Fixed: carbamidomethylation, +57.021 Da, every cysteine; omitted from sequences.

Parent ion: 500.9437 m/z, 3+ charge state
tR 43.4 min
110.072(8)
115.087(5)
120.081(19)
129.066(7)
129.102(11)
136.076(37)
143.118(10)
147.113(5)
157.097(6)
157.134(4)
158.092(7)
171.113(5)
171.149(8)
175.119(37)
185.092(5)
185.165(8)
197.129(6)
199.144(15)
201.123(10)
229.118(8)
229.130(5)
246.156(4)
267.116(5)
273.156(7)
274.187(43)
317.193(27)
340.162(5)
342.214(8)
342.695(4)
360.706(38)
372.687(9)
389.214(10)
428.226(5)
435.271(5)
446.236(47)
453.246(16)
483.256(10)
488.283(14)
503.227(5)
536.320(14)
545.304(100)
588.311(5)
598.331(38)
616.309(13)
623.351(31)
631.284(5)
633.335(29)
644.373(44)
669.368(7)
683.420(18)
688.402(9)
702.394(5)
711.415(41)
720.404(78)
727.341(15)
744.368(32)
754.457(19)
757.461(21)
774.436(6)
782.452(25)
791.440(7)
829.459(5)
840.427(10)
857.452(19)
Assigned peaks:
m/z 175.119: y1
m/z 246.156: y2
m/z 317.193: y3
m/z 446.236: y4
m/z 545.304: y5
m/z 273.156: y5++
m/z 644.373: y6
m/z 757.461: y7
m/z 453.246: b5
m/z 616.309: b6
m/z 744.368: b7
m/z 857.452: b8
m/z 158.092: y1-NH3
m/z 229.130: y2-NH3
m/z 428.226: y4-H2O
m/z 727.341: b7-NH3
m/z 840.427: b8-NH3
m/z 588.311: a6
m/z 829.459: a8
m/z 129.066: AG internal
m/z 171.149: VV-CO internal
m/z 199.144: VV internal
m/z 201.123: VE-CO internal
m/z 229.118: VE internal
m/z 340.162: PAGN internal
m/z 503.227: PAGNY internal
m/z 631.284: PAGNYQ internal
m/z 136.076: imm. Y
Plausible peptides:
#1 LPAGNYQLVVEAAR (near certain, 99%)
PTMs: none
Chemical formula: C67H109N19O20
Calculated mass: 1499.8096 Da
Matched intensity: 48%
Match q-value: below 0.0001
Protein match: DUF2271 domain-containing protein (H16_B2503, Q0JY89)
Location: 122-135
Stretches of unproven order: L1-N5
Further peaks fit a co-eluting peptide: AREALGLAPSTLFR (3+, m/z 501.29): y3 435.271, y4 536.320, b6 598.331, y5 623.351, b7 711.415, y6 720.404, b8 782.452, y7 791.440

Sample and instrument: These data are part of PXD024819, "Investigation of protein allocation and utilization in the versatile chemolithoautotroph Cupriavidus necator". organism=Cupriavidus necator H16. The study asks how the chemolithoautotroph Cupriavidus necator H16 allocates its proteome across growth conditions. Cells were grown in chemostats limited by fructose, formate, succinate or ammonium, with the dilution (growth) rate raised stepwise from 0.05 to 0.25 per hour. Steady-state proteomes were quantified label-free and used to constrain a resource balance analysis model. Experimental condition: strain: H16 (DSM 428); genome: GCA_000009285.2; material: whole cells; setting: chemostat steady state; medium: minimal medium, ammonium limitation (fructose carbon source); dilution rate: 0.20 per hour. The proteins had been digested by trypsin. The instrument in this experiment was Q Exactive HF; ions were fragmented by HCD.